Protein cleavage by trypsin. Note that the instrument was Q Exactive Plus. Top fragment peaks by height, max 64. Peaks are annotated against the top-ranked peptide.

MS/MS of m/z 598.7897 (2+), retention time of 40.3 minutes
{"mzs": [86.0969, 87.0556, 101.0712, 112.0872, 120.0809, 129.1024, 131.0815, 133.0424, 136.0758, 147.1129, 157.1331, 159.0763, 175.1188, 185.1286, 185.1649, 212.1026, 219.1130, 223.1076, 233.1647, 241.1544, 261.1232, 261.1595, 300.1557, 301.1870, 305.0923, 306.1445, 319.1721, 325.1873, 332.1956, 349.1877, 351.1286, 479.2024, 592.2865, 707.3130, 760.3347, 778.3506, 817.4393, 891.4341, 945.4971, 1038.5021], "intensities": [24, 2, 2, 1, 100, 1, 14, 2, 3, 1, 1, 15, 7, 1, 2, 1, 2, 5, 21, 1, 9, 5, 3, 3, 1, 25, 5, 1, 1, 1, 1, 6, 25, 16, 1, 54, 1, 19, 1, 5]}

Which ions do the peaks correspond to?
175.1188  y1
319.1721  y3
479.2024  y4
592.2865  y5
707.3130  y6
778.3506  y7
891.4341  y8
1038.5021  y9
159.0763  b2
306.1445  b3
760.3347  y7-H2O
131.0815  a2
157.1331  internal IA-CO
185.1286  internal IA
219.1130  internal AF
233.1647  internal FI-CO
261.1595  internal FI
300.1557  internal IAD
305.0923  internal C[+57.0215]GS
332.1956  internal AFI
86.0969  immonium L/I
112.0872  immonium R-NH3
120.0809  immonium F
133.0424  immonium C(cam)

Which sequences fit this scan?
SAFIADLC[+57.0215]GSR [near certain]

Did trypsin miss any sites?
None present.

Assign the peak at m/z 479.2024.
The identity of the m/z 479.2024 peak is y4: the last 4 residues (CGSR), charge 1+.